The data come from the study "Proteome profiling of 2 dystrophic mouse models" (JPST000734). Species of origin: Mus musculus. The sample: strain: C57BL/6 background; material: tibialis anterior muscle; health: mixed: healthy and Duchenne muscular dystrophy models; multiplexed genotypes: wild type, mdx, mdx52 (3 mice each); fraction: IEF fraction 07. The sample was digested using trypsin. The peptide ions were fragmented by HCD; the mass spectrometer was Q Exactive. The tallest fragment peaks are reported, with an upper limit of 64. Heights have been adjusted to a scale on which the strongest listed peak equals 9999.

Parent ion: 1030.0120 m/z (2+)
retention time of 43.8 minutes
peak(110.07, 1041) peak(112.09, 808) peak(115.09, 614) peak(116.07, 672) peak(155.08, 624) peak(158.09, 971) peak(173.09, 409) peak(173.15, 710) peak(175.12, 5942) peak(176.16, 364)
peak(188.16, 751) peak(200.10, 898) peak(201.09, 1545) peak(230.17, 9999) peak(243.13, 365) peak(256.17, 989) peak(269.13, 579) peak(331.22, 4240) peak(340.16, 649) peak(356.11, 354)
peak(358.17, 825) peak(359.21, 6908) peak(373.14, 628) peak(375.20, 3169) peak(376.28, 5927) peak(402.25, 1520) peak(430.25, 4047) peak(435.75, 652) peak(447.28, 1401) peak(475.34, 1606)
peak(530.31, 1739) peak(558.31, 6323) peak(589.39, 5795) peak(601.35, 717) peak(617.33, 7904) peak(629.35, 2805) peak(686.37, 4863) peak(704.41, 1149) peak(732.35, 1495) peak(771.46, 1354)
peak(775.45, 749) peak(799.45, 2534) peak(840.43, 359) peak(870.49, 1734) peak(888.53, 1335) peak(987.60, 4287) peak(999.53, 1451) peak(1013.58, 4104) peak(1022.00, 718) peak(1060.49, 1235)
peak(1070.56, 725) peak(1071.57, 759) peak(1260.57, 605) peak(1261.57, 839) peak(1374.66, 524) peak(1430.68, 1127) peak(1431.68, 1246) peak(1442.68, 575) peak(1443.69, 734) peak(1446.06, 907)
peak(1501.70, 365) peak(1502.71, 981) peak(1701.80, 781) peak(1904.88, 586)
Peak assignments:
175.12,y1 +R
375.20,y3 +AE
617.33,y5 +LE
732.35,y6 +D
1060.49,y9 +AQE
1260.57,y11 +AE
1430.68,y13 +GL
1501.70,y14 +A
359.21,b1 +[TMT6plex]-E
430.25,b2 +A
558.31,b3 +Q
629.35,b4 +A
686.37,b5 +G
799.45,b6 +L
870.49,b7 +A
999.53,b8 +E
1070.56,b9 +A
1442.68,b12 +QED
158.09,y1-NH3
358.17,y3-NH3
331.22,a1
402.25,a2
530.31,a3
601.35,a4
771.46,a6
173.09,int AE-CO
200.10,int AQ
201.09,int AE
243.13,int LE
373.14,int QED
112.09,Imm-R-NH3
230.17,tag ion
1071.57,b9 isotope
1261.57,y11 isotope
1431.68,y13 isotope
1443.69,b12 isotope
Peptide candidates:
* [TMT6plex]-EAQAGLAEAQEDLEAER 0.99
Chemical formula: C82[13C]4H140N23[15N]O34
Calculated mass: 2058.0068 Da
Mass error: +1.3 ppm
Matched intensity: 68%
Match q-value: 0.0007
From protein: Myosin-14 (Myh14, Q6URW6)
Residues: 1136-1152
Precursor neutral mass: 2058.009 Da